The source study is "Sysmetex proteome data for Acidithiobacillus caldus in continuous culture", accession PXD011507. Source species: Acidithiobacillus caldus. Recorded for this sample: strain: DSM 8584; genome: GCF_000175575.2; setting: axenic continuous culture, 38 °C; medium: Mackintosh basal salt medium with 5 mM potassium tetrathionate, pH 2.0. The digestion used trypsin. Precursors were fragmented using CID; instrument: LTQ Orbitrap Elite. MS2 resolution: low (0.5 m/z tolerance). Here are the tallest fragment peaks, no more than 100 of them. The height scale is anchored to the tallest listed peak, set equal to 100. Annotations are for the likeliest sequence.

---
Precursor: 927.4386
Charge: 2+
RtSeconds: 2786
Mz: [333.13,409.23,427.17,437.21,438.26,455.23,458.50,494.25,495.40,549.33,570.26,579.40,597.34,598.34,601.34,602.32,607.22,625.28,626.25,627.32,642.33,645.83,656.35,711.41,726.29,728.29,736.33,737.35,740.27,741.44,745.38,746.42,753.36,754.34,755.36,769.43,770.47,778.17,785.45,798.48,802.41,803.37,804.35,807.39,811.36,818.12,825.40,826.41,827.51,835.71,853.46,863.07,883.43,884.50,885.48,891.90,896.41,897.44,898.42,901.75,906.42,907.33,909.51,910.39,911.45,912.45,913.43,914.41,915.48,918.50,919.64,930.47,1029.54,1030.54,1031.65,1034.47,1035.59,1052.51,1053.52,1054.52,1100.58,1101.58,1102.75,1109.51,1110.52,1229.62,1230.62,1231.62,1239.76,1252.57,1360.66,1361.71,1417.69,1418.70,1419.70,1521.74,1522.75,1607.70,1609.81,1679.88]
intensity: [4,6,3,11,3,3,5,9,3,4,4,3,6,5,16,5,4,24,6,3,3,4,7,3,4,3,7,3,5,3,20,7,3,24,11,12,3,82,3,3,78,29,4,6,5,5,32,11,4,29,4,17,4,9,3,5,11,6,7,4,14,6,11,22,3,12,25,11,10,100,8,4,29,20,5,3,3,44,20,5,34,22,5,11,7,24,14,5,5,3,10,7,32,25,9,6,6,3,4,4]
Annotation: y3 333.13 | y6 745.38 | y7 802.41 | y8 930.47 | y9 1029.54 | y10 1100.58 | y11 1229.62 | y12 1360.66 | y13 1417.69 | y14(2+) 778.17 | y15(2+) 835.71 | y16(2+) 891.90 | b4 437.21 | b5 494.25 | b6 625.28 | b7 754.34 | b8 825.40 | b10 1052.51 | b11 1109.51 | b14 1521.74 | b16 1679.88 | y6-17 728.29 | y7-17 785.45 | y8-18 912.45 | y8-17 913.43 | b6-18 607.22 | b7-18 736.33 | b8-18 807.39 | b9-18 906.42 | b10-18 1034.47 | a4 409.23 | a6 597.34 | a7 726.29 | a9 896.41 | prec-18(2+) 918.50 | b4 isotope 438.26 | b5 isotope 495.40 | b6 isotope 626.25 | y6 isotope 746.42 | b7 isotope 755.36 | y7 isotope 803.37 | b8 isotope 826.41 | b9-18 isotope 907.33 | y8-17 isotope 914.41 | y9 isotope 1030.54 | b10 isotope 1053.52 | y10 isotope 1101.58 | b11 isotope 1110.52 | y11 isotope 1230.62 | y12 isotope 1361.71 | y13 isotope 1418.70 | b14 isotope 1522.75
Plausible peptides: {"ALDHGMEAVQGPWESAR": "99%"}
PTMs: none
Elemental formula: C79H120N24O26S
Calculated mass: 1852.8526 Da
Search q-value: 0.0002
Species: Acidithiobacillus caldus